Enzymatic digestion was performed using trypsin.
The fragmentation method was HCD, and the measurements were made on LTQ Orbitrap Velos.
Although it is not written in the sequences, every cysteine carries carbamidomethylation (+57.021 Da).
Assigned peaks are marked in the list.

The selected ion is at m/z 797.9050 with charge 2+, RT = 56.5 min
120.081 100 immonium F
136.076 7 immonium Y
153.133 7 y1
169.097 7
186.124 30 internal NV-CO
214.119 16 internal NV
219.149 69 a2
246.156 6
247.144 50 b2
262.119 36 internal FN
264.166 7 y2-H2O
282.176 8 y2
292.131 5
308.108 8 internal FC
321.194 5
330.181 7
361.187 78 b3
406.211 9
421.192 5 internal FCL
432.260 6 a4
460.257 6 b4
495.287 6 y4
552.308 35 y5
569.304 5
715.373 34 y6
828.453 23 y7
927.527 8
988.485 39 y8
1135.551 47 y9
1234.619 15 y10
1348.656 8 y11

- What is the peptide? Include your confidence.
  VFNVFCLYGNVEK(+6)
Estimated probability: 99%
Runners-up: -

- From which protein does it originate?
  Heterogeneous nuclear ribonucleoprotein L (Hnrnpl, Q8R081), residues 396 to 408.